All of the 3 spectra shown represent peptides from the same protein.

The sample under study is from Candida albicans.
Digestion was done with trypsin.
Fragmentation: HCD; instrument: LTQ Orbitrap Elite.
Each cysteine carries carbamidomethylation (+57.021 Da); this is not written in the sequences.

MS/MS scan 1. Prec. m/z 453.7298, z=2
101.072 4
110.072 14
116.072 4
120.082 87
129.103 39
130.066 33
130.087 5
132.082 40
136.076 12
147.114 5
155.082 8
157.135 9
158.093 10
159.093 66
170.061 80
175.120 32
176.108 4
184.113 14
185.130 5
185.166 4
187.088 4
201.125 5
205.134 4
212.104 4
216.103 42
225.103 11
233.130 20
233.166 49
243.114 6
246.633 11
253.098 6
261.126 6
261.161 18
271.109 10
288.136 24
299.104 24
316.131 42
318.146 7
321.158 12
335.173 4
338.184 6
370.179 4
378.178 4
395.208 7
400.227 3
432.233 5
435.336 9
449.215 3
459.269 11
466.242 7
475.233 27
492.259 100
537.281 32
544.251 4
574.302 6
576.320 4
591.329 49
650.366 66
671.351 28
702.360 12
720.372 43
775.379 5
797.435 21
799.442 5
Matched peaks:
- imm Y, 136.076
- y1-NH3, 158.093
- imm W, 159.093
- y1, 175.120
- y4++, 246.633
- a2, 288.136
- b2, 316.131
- int(PGY), 318.146
- y2-NH3, 321.158
- y2, 338.184
- y3-NH3, 378.178
- y3, 395.208
- y4-NH3, 475.233
- y4, 492.259
- y5-NH3, 574.302
- y5, 591.329
- y6-H2O, 702.360
- y6, 720.372
Suggested sequence: WEVPGYR (very high)

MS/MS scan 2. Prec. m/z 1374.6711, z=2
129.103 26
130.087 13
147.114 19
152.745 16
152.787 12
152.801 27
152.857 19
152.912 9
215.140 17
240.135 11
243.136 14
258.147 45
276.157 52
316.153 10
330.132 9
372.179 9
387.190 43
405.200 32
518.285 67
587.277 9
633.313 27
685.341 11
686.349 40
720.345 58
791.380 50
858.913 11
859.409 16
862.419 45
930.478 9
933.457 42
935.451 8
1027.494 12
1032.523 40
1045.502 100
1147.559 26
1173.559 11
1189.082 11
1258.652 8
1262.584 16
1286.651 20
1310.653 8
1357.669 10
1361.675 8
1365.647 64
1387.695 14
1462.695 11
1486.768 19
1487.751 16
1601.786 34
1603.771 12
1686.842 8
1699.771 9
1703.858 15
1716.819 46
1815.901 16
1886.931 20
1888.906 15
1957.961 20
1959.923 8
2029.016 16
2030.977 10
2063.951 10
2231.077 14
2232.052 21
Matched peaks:
- y1-H2O, 129.103
- y1-NH3, 130.087
- y1, 147.114
- a2, 215.140
- b2, 243.136
- y2-H2O, 258.147
- y2, 276.157
- int(TVD), 316.153
- int(VDD), 330.132
- b3, 372.179
- y3-H2O, 387.190
- y3, 405.200
- y4, 518.285
- y5, 633.313
- b12-H2O++, 685.341
- b6, 686.349
- y6, 720.345
- y7, 791.380
- b15++, 858.913
- b15++ iso1, 859.409
- y8, 862.419
- b8, 930.478
- y9, 933.457
- b17-NH3++, 935.451
- b9-H2O, 1027.494
- y10, 1032.523
- b9, 1045.502
- y11, 1147.559
- b10, 1173.559
- y22++, 1189.082
- a11, 1258.652
- y12, 1262.584
- b11, 1286.651
- b12, 1387.695
- y14, 1462.695
- b13, 1486.768
- b14, 1601.786
- b15-NH3, 1699.771
- y16, 1703.858
- b15, 1716.819
- b16, 1815.901
- b17, 1886.931
- b18, 1957.961
- b19, 2029.016
- b21, 2231.077
Suggested sequence: EIESARPFDQLTVDDVAAASDLEEK (very high)

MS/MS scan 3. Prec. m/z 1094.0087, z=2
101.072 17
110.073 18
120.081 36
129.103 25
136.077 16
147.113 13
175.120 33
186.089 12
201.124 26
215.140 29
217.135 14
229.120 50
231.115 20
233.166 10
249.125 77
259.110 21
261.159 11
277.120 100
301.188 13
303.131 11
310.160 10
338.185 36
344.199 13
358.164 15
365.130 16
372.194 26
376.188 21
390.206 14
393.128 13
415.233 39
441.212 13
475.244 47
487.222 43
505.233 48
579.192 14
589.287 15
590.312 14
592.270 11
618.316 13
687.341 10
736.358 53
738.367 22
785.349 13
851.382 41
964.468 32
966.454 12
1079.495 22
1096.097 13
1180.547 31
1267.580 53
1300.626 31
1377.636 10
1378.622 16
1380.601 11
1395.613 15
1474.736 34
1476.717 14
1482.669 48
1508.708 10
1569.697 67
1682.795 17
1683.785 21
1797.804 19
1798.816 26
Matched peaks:
- imm Q, 101.072
- imm H, 110.073
- imm F, 120.081
- imm Y, 136.077
- y1, 175.120
- int(LS), 201.124
- int(ID), 229.120
- int(FI-CO), 233.166
- a2, 249.125
- b2-H2O, 259.110
- int(FI), 261.159
- b2, 277.120
- int(SSQ), 303.131
- y2, 338.185
- b3-H2O, 372.194
- int(FID), 376.188
- b3, 390.206
- y3, 475.244
- b4-H2O, 487.222
- b4, 505.233
- y4, 589.287
- b5, 618.316
- b6-H2O, 687.341
- y5, 736.358
- y13++, 785.349
- y6, 851.382
- y7, 964.468
- y8, 1079.495
- y9, 1180.547
- y10, 1267.580
- y11-H2O, 1377.636
- y11-NH3, 1378.622
- y12, 1482.669
- y13, 1569.697
- y14, 1682.795
- y14 iso1, 1683.785
- y15, 1797.804
- y15 iso1, 1798.816
Suggested sequence: EFIDLSSQSTDIDFNHYR (very high)

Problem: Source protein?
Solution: ATP synthase subunit d, mitochondrial (ATP7, Q59PV8).

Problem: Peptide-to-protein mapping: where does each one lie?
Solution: EFIDLSSQSTDIDFNHYR (44-61), EIESARPFDQLTVDDVAAASDLEEK (125-149), WEVPGYR (159-165).

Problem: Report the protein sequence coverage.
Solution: Of the 174 residues in the protein, the peptides cover 50, or 29%.